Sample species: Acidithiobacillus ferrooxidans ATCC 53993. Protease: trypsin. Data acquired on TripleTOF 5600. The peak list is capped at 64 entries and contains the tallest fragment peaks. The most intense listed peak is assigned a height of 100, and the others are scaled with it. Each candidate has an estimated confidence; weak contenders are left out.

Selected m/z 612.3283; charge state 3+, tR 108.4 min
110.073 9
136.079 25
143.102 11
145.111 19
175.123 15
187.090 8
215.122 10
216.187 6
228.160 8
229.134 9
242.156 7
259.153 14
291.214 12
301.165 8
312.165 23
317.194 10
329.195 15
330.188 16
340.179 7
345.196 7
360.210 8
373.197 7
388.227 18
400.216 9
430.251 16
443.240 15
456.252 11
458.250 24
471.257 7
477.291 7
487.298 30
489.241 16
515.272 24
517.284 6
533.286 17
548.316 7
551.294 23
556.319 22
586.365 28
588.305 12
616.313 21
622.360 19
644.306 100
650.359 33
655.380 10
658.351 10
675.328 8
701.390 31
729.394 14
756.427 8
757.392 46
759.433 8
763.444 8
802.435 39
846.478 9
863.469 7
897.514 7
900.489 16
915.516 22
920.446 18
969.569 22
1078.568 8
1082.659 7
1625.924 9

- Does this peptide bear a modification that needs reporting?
  Modified: yes (an iTRAQ 4-plex tag on the N-terminus).

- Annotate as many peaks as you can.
  - y3, 317.194
- y4, 388.227
- y5, 487.298
- y6, 586.365
- y7, 701.390
- y8, 802.435
- y9, 915.516
- y10, 1078.568
- b1, 259.153
- b2, 330.188
- b3, 458.250
- b4, 515.272
- b5, 644.306
- b6, 757.392
- b7, 920.446
- y2-NH3, 229.134
- y9-H2O, 897.514
- a3, 430.251
- a5, 616.313
- a6, 729.394
- Y immonium, 136.079

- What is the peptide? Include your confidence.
  [iTRAQ4plex]-NAQGEIYLTDVVAAAR
Posterior probability: 99%